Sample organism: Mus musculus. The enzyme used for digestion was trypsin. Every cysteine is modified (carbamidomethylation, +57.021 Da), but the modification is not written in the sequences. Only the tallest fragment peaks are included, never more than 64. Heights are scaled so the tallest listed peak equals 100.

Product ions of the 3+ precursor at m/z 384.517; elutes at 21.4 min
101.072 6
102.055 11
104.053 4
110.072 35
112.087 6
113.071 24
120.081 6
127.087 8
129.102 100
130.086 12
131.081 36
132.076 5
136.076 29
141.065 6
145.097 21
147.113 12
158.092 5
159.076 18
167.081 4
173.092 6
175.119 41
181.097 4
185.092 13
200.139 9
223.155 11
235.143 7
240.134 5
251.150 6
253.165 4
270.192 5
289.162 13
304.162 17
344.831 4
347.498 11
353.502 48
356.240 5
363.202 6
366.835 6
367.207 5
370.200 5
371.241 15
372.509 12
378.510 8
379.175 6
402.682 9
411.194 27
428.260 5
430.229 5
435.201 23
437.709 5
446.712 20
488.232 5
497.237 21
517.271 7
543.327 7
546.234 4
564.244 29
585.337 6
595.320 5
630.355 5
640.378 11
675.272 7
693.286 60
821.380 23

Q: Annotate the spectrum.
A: 175.12 [y1 +R]; 304.16 [y2 +E]; 435.20 [y3 +M]; 564.24 [y4 +E]; 693.29 [y5 +E]; 821.38 [y6 +K]; 411.19 [y6²⁺]; 446.71 [y7²⁺ +A]; 497.24 [y8²⁺ +T]; 159.08 [b2 +GT]; 158.09 [y1-NH3]; 546.23 [y4-H2O]; 675.27 [y5-H2O]; 402.68 [y6-NH3²⁺]; 437.71 [y7-H2O²⁺]; 488.23 [y8-H2O²⁺]; 141.07 [b2-H2O]; 131.08 [a2]; 378.51 [parent-H2O³⁺]; 145.10 [internal TA-CO]; 173.09 [internal TA]; 200.14 [internal AK]; 430.23 [internal TAKE]; 102.06 [immonium E]; 104.05 [immonium M]; 112.09 [immonium R-NH3]

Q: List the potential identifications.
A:
1) GTTAKEEMER [99%]

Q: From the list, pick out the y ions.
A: y1, y2, y3, y4, y5, y6, y7 and y8.

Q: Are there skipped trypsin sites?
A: Cleavage did not occur after K5; the total is 1.